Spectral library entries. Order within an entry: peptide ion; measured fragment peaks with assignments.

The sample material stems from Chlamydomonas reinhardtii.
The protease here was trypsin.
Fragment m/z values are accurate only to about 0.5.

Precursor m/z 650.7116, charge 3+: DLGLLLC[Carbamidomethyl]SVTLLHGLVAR
201.11,8 a2+
229.11,7
286.12,15 b3+
287.19,2
371.26,5 a4+
381.18,2 b4-H2O+
399.27,16 b4+
400.23,4 b4+ isotope
440.00,9 y8++
484.32,3 a5+
490.56,6 y9++
494.35,3 b5-H2O+
512.32,17 b5+
513.30,5 b5+ isotope
515.40,3 y5+
518.35,2
539.87,2 y10++
540.48,2
575.02,14 y16+++ or y11-NH3++
583.50,7 y11++
584.29,2
607.47,3 b6-H2O+
612.74,2
625.45,12 b6+
626.53,5 b6+ isotope
633.05,7
633.88,4
639.41,6
663.61,34 y12++
664.47,15
720.17,89 y13++
720.93,33
721.59,12
776.78,100 y14++
777.50,38
778.20,13
833.31,10 y15++
833.97,5
861.87,82 y16++
862.76,49
Confidence: 0.99

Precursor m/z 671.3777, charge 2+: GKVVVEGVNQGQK
267.13,15 b3-H2O+
285.15,20 b3+
332.11,10 y3+
356.24,11 a4+
384.20,38 b4+
483.25,38 b5+
494.92,10
514.89,10
573.14,18
574.35,25 y5+
575.21,11 y5+ isotope
612.30,38 b6+
613.39,14 b6+ isotope
618.97,10
621.91,33
623.86,11
626.27,13
638.50,12
639.28,21
640.18,24
647.09,12
648.17,12
653.62,27
654.42,11
656.20,13 y6-NH3+
660.59,24
662.56,82 precursor-H2O++
663.33,12
730.29,66 y7+
731.46,24 y7+ isotope
768.52,21 b8+
842.49,23
859.39,100 y8+
860.44,34 y8+ isotope
958.43,54 y9+
959.40,42 y9+ isotope
1057.49,73 y10+
1058.58,26 y10+ isotope
1156.58,40 y11+
1157.65,26 y11+ isotope
Confidence: 0.99

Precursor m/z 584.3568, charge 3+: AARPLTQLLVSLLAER
304.17,18 y2+
375.21,62 y3+
376.25,7 y3+ isotope
394.40,7 y7++
426.34,22 b8++
482.96,63 b9++
483.93,7
488.32,50 y4+
489.30,9 y4+ isotope
491.73,50
492.47,22
527.51,9
532.50,73 b10++
533.41,6
544.90,11
566.00,100
566.93,61
572.03,16
573.93,11
574.99,36
575.89,28
576.62,6
601.33,18 y5+
623.60,93 b12-H2O++
624.47,7
632.55,30 b12++
659.53,8
670.41,5 y6-H2O+
680.01,6 b13-H2O++
688.73,99 b13++
689.53,71
717.20,9
724.70,47 b14++
725.58,10
787.55,25 y7+
788.41,10 y7+ isotope
789.21,18 b15++
851.57,8 b8+
900.69,5 y8+
964.63,5 b9+
Confidence: 0.99